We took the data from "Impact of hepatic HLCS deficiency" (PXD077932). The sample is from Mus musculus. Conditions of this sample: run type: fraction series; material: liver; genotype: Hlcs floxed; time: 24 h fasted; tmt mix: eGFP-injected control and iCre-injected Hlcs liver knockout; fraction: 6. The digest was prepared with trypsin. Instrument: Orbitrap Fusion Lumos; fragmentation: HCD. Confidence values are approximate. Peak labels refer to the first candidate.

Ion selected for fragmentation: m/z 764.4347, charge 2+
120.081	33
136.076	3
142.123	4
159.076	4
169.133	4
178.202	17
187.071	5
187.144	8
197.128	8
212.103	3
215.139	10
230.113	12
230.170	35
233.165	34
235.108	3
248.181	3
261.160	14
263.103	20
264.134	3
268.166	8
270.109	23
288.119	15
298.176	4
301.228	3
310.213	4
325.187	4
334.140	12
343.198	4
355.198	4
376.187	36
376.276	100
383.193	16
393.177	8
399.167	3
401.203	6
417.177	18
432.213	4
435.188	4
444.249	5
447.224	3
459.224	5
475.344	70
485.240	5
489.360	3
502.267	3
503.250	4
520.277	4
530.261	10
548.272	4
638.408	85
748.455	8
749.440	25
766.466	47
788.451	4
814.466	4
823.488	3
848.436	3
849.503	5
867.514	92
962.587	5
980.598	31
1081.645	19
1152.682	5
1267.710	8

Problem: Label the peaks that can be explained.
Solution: y1 (376.276) | y2 (475.344) | y3 (638.408) | y4 (766.466) | y5 (867.514) | y6 (980.598) | y7 (1081.645) | y8 (1152.682) | y9 (1267.710) | b2 (261.160) | b3 (376.187) | b4 (447.224) | b5 (548.272) | y4-H2O (748.455) | y4-NH3 (749.440) | y5-H2O (849.503) | y6-H2O (962.587) | b5-H2O (530.261) | a2 (233.165) | a5 (520.277) | internal-DA-CO (159.076) | internal-DA (187.071) | internal-TL-CO (187.144) | internal-TL-H2O (197.128) | internal-TQ-H2O (212.103) | internal-TL (215.139) | internal-TQ (230.113) | internal-FD-CO (235.108) | internal-FD (263.103) | internal-DAT-H2O (270.109) | internal-DAT (288.119) | internal-LTQ-H2O (325.187) | internal-FDA (334.140) | internal-LTQ (343.198) | internal-TQY (393.177) | internal-DATL (401.203) | internal-FDAT (435.188) | internal-TLTQ (444.249) | imm F (120.081) | imm Y (136.076) | cleaved tag (230.170)

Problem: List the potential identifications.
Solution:
  LFDATLTQYVK(tmt) (near certain, 99%)

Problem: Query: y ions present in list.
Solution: y1, y2, y3, y4, y5, y6, y7, y8 and y9.

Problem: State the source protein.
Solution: Tetratricopeptide repeat protein 38 (Ttc38, A3KMP2), residues 26 to 36.

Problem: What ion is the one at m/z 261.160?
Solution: m/z 261.160 = b2; the first 2 residues (LF), charge 1+.

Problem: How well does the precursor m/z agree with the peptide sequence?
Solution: Error +0.1 ppm vs. calculated m/z 764.4346.